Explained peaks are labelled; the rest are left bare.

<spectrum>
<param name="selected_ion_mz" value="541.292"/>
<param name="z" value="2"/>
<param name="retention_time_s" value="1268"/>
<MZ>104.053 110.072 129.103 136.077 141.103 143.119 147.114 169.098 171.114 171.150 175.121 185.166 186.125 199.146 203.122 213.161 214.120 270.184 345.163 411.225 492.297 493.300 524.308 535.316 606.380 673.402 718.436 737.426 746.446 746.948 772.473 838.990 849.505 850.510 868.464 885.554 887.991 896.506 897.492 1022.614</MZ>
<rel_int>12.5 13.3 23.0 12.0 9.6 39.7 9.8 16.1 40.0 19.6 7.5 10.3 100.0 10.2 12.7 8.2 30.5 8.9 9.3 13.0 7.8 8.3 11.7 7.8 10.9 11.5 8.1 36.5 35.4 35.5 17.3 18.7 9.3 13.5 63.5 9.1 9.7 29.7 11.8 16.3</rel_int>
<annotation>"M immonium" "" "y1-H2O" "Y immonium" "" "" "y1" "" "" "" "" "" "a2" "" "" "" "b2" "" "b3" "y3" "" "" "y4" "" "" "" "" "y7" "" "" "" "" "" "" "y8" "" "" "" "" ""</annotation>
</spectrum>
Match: NVMGGVLYTK
Posterior probability: 0.99
Elemental formula: C48H80N12O14S
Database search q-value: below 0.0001
Organism: Acididesulfobacillus acetoxydans
Probably mixed in: VAVVDGQGGGIGKHIVEQLRK [z=4] - b2 171.114, b3 270.184, y5 673.402, y6 772.473, y7 885.554, y8 1022.614

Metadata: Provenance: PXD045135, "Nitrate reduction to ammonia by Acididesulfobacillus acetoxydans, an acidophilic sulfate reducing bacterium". Source organism: Acididesulfobacillus acetoxydans. Experimental condition: strain: DSM 29876; material: cells; medium: anoxic basal medium with glycerol and yeast extract; time: mid-exponential phase; treatment: sulfate as electron acceptor (20 mM sulfate). The peptides result from digestion with trypsin. Instrument = Orbitrap Exploris 480; fragmentation = HCD.